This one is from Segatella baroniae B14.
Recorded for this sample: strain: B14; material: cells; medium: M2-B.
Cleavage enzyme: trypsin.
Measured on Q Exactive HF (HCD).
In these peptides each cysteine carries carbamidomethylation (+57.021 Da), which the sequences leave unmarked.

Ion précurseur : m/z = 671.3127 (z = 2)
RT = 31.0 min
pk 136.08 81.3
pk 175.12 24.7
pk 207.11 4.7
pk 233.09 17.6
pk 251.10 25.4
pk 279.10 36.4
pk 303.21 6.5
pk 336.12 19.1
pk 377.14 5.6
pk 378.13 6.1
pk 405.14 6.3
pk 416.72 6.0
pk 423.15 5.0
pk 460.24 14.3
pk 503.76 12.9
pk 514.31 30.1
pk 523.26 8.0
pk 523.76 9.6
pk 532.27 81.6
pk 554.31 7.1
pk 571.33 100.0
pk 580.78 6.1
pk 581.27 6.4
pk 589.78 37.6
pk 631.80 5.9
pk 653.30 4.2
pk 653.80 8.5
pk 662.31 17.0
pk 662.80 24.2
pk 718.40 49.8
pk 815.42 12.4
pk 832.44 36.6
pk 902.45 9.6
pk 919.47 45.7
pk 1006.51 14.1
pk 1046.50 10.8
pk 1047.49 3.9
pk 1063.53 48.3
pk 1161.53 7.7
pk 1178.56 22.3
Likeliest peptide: YDGSSNFGPNKR (99%)
Calculated mass: 1340.6109 Da | Precursor mass error: -0.1 ppm | Share of listed intensity explained: 94% | Backbone bonds with an ion: 10 of 11 | Protein: TonB-dependent receptor, plug (PBR_0363, D8DY14) | Protein's organism: Segatella baroniae | Residues the ladder does not order: P9-N10
Ions assigned:
mz,ion
571.33,y5
532.27,y10 2+
136.08,immonium Y
718.40,y6
1063.53,y10
919.47,y8
589.78,y11 2+
832.44,y7
279.10,b2
514.31,y4
251.10,a2
175.12,y1
662.80,parent-NH3 2+
1178.56,y11
336.12,b3
662.31,parent-H2O 2+
460.24,y8 2+
1006.51,y9
503.76,y9 2+
815.42,y7-NH3
1046.50,y10-NH3
523.76,y10-NH3 2+
902.45,y8-NH3
523.26,y10-H2O 2+
1161.53,y11-NH3
554.31,y5-NH3
303.21,y2
581.27,y11-NH3 2+
405.14,b4-H2O
580.78,y11-H2O 2+
416.72,y7 2+
423.15,b4